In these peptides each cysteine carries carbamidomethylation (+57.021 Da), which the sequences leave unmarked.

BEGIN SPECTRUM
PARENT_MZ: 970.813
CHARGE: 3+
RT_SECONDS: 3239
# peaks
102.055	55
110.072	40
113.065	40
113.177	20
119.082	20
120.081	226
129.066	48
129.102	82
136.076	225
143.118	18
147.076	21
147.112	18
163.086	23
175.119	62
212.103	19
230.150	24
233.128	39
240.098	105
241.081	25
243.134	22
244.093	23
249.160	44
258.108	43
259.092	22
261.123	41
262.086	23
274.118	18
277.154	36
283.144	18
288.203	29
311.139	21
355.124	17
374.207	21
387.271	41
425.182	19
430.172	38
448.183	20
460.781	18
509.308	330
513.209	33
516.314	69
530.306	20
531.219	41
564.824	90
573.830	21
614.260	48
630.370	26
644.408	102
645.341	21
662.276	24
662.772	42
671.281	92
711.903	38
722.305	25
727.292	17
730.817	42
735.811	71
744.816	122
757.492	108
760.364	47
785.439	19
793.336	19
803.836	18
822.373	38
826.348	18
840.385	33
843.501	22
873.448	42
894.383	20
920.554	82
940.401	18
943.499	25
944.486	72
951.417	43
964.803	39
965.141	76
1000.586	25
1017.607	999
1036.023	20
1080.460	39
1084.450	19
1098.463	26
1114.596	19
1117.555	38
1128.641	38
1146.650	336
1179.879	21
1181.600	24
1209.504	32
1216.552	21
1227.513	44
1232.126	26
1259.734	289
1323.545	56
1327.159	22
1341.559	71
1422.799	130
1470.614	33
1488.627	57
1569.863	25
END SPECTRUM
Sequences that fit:
#1 EQW(kyn)TKYEEENFYLEPYLKEVIR, probable, 90%
Mods: oxidation to kynurenine on W3; Share of listed intensity explained: 85%; Bond coverage: 19 of 21; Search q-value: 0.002; Protein match: Cytochrome b-c1 complex subunit 7 (UQCRB, P14927); Location: 79-100; Observed mass: 2909.417 Da; Stretches of unproven order: E1-Q2
Interpreted peaks: 102.055 a1; 120.081 imm F; 136.076 imm Y; 175.119 y1; 230.150 int(TK); 233.128 int(PY-CO); 240.098 b2-H2O; 241.081 b2-NH3; 243.134 int(LE); 244.093 int(EN); 249.160 int(YL-CO); 258.108 b2; 259.092 int(EE); 261.123 int(PY); 277.154 int(YL); 283.144 int(FY-CO); 288.203 y2; 311.139 int(FY); 374.207 int(PYL); 387.271 y3; 425.182 int(NFY); 430.172 b3-H2O; 448.183 b3; 460.781 y7²⁺; 509.308 y8²⁺; 516.314 y4; 531.219 b4-H2O; 564.824 y9-H2O²⁺; 573.830 y9²⁺; 614.260 b9²⁺; 630.370 y10²⁺; 644.408 y5; 662.276 b10-H2O²⁺; 662.772 b10-NH3²⁺; 671.281 b10²⁺; 711.903 y11²⁺; 735.811 b11-H2O²⁺; 744.816 b11²⁺; 757.492 y6; 785.439 y12²⁺; 822.373 b6-H2O; 826.348 b12²⁺; 840.385 b6; 920.554 y7; 951.417 b7-H2O; 964.803 precursor-H2O³⁺; 965.141 precursor-NH3³⁺; 1000.586 y8-NH3; 1017.607 y8; 1036.023 y16²⁺; 1080.460 b8-H2O; 1098.463 b8; 1117.555 y17²⁺; 1128.641 y9-H2O; 1146.650 y9; 1181.600 y18²⁺; 1209.504 b9-H2O; 1227.513 b9; 1232.126 y19²⁺; 1259.734 y10; 1323.545 b10-H2O; 1327.159 y20²⁺; 1341.559 b10; 1422.799 y11; 1470.614 b11-H2O; 1488.627 b11; 1569.863 y12

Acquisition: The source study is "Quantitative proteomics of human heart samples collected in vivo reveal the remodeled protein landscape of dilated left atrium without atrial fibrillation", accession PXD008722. The sample under study is from Homo sapiens. Sample details: material: right atrium biopsy; clinical group: mitral valve regurgitation; fraction: 11. For digestion, trypsin was used. Instrument: Q Exactive; fragmentation: HCD.